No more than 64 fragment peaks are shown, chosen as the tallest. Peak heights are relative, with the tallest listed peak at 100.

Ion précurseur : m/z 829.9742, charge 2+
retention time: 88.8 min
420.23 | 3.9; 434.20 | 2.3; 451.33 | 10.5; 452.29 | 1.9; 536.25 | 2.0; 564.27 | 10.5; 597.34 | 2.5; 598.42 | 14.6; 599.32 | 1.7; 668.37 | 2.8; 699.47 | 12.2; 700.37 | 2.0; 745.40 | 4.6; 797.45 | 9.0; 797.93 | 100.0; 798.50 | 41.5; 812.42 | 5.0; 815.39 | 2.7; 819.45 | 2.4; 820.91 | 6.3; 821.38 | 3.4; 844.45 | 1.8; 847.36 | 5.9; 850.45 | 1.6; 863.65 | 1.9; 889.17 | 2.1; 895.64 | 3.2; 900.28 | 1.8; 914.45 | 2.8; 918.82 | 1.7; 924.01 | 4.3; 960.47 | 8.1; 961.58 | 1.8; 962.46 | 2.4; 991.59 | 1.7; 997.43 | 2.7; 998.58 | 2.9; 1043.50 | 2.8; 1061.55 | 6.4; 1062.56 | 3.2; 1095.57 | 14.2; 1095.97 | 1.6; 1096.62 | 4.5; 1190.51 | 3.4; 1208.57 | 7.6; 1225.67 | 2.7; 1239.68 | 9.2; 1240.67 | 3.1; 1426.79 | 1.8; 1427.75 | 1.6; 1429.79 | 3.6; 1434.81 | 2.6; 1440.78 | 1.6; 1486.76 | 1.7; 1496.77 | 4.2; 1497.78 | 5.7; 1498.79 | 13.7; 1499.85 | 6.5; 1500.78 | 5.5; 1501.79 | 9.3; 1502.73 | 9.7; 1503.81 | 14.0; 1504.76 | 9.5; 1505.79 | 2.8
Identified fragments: 451.33 y1, 598.42 y2, 699.47 y3, 812.42 y4, 998.58 y5, 1095.57 y6, 1239.68 y8, 420.23 b1, 564.27 b3, 847.36 b5, 960.47 b6, 1061.55 b7, 1208.57 b8, 434.20 y1-NH3, 1043.50 b7-H2O, 1190.51 b8-H2O, 536.25 a3, 819.45 a5, 820.91 p-H2O²⁺, 452.29 y1 isotope, 599.32 y2 isotope, 700.37 y3 isotope, 961.58 b6 isotope, 1062.56 b7 isotope, 1240.67 y8 isotope
Candidates: {"[+304.2071]-DGSPWLTFK[+304.2071]": "99%"}
Modifications: a TMTpro tag on the N-terminus and a TMTpro tag on K9
Monoisotopic mass: 1657.9325 Da
Cleavages seen: 7 of 8
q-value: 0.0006
Measured neutral mass: 1657.934 Da
Stretches of unproven order: G2-S3

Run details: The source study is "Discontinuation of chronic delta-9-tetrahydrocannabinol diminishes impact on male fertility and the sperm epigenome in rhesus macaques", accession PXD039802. Taxonomy: Macaca mulatta. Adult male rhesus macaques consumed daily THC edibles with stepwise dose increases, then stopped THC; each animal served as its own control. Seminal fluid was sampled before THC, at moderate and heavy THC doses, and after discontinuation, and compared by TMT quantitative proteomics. The peptides result from digestion with trypsin. Data were collected on Orbitrap Fusion. Low-resolution MS/MS; allow 0.5 m/z on fragment masses.